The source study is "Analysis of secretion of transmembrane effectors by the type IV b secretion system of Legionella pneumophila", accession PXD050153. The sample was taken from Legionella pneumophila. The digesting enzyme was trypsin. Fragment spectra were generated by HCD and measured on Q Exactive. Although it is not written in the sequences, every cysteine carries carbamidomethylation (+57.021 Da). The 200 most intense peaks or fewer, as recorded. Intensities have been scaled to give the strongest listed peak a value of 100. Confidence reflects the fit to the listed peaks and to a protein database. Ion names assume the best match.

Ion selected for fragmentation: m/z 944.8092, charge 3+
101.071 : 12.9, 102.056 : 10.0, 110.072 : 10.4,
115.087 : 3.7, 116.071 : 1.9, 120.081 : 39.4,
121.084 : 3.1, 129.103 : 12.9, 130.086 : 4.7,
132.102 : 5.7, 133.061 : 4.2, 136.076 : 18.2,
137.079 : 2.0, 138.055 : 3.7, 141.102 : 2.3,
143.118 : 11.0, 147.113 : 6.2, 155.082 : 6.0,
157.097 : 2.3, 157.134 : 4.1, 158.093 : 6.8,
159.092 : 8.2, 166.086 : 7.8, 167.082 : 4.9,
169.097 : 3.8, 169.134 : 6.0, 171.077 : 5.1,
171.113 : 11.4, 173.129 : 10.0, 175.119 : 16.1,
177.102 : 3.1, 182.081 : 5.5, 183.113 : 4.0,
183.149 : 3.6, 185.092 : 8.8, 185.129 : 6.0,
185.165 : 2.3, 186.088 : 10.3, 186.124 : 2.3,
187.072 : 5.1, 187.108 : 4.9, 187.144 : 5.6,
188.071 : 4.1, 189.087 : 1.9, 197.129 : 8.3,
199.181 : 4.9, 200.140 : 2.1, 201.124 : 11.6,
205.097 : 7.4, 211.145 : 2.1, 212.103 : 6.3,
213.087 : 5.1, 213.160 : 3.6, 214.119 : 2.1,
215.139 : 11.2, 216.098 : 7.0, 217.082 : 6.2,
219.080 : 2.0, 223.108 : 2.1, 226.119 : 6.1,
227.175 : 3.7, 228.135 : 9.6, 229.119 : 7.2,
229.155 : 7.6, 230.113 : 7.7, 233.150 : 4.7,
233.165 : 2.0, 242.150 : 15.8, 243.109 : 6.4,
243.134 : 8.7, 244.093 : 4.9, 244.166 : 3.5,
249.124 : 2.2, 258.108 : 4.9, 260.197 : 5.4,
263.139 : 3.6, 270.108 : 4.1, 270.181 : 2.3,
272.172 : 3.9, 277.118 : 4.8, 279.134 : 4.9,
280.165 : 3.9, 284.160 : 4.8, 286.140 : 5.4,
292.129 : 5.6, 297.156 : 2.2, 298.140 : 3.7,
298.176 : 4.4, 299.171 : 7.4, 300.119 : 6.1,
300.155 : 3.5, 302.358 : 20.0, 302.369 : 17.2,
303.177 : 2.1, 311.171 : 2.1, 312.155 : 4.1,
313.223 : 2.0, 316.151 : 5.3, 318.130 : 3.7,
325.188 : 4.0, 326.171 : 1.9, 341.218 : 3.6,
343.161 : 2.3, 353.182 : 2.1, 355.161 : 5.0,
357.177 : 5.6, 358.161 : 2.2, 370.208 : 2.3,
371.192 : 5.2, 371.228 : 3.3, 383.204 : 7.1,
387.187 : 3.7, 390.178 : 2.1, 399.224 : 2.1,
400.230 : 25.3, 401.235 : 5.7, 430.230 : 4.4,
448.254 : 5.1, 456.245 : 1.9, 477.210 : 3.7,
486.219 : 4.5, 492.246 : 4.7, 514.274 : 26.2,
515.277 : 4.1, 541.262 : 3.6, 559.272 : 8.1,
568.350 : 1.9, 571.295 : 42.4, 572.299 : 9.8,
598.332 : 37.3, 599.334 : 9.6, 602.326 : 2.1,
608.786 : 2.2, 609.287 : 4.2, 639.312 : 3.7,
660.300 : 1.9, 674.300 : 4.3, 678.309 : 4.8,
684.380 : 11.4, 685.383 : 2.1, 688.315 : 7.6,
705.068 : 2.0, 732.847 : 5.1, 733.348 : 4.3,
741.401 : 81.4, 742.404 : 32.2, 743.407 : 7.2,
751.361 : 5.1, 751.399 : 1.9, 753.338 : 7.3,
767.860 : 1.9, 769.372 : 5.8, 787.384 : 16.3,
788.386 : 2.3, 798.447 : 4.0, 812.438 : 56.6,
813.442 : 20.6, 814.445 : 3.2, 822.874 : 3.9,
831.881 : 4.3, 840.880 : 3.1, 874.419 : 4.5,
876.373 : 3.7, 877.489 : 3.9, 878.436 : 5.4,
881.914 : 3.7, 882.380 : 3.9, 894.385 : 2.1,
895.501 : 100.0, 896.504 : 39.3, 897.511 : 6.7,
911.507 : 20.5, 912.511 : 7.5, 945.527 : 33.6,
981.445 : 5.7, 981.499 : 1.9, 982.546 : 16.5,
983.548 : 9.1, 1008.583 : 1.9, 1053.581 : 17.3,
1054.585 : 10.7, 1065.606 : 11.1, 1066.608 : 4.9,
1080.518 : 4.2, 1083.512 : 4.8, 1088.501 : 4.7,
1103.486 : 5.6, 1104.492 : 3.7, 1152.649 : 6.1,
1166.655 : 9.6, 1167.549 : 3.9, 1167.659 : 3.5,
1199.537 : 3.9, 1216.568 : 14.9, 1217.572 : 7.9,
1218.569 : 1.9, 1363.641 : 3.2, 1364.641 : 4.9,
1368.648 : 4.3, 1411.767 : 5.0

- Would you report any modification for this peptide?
  None to report.

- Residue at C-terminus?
  Arginine [R].

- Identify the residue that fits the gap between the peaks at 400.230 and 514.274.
  The gap comes to 114.044. The residue that fits is asparagine (N), residue mass 114.043.

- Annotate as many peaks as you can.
  101.071  imm Q
102.056  imm E
120.081  imm F
121.084  imm F isotope
143.118  int. VA-CO
158.093  y1-NH3
169.097  int. VS-H2O
171.077  int. ST-H2O
171.113  int. VA
173.129  a2
175.119  y1
183.113  b2-H2O
187.108  int. VS
189.087  int. ST
201.124  b2
212.103  int. NP
217.082  int. SE
226.119  int. PQ
228.135  int. VAG
229.119  int. EV
230.113  int. TQ
242.150  int. VAA
249.124  int. FT
258.108  int. QE
284.160  b3-H2O
298.140  int. EVS-H2O
299.171  int. AVAG
300.119  int. TSE-H2O
300.155  int. EVA
303.177  y2
316.151  int. EVS
318.130  int. TSE
341.218  int. VAAV
343.161  int. NDL
358.161  int. EEV
371.192  int. EVAA
383.204  y3-NH3
387.187  int. SEVA
400.230  y3
401.235  y3 isotope
430.230  b4
486.219  int. QEEV
514.274  y4
515.277  y4 isotope
541.262  b5-H2O
559.272  b5
571.295  y5
572.299  y5 isotope
684.380  y6
685.383  y6 isotope
688.315  b6
741.401  y7
742.404  y7 isotope
743.407  y7 2nd isotope
769.372  b7-H2O
787.384  b7
788.386  b7 isotope
812.438  y8
813.442  y8 isotope
814.445  y8 2nd isotope
874.419  b8
911.507  y9
912.511  y9 isotope
982.546  y10
983.548  y10 isotope
1053.581  y11
1054.585  y11 isotope
1103.486  b10
1104.492  b10 isotope
1152.649  y12
1199.537  b11-NH3
1216.568  b11
1217.572  b11 isotope
1218.569  b11 2nd isotope
1363.641  b12
1364.641  b12 isotope

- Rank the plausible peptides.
  LSTQEEVSNDLFTSEVAAVAGIGNPQR (99%)

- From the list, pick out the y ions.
  y1, y2, y3, y4, y5, y6, y7, y8, y9, y10, y11 and y12.

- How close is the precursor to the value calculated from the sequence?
  The calculated m/z is 944.8052, so the error is +4.2 ppm.